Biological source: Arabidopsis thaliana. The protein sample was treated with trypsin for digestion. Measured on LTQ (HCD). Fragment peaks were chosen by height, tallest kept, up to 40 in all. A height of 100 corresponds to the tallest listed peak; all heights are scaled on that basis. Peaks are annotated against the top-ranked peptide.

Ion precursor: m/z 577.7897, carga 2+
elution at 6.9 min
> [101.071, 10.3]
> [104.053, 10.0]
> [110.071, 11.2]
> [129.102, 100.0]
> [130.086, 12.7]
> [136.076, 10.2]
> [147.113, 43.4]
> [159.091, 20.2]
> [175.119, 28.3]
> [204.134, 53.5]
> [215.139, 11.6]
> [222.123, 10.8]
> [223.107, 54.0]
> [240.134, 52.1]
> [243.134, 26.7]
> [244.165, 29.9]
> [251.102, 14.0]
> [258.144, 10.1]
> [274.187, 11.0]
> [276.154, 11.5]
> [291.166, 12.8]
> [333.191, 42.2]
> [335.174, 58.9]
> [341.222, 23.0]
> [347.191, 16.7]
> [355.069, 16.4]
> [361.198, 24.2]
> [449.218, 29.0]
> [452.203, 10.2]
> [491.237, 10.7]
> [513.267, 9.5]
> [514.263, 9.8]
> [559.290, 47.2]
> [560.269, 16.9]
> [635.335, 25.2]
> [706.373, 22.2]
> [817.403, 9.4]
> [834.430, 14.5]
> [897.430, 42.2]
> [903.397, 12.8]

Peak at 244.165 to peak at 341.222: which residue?
The separation is 97.057, consistent with proline (P) at residue mass 97.053.

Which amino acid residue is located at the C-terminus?
K (lysine).

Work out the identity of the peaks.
[(129.102, "y1-H2O"), (130.086, "y1-NH3"), (147.113, "y1"), (240.134, "b2-H2O"), (244.165, "y2"), (258.144, "b2"), (341.222, "y3"), (449.218, "y8++"), (513.267, "y9++"), (897.430, "y8")]

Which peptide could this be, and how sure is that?
* EKPEDTNPPK [99%]

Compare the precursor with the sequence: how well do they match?
A theoretical m/z of 577.7880 puts the error at +2.9 ppm.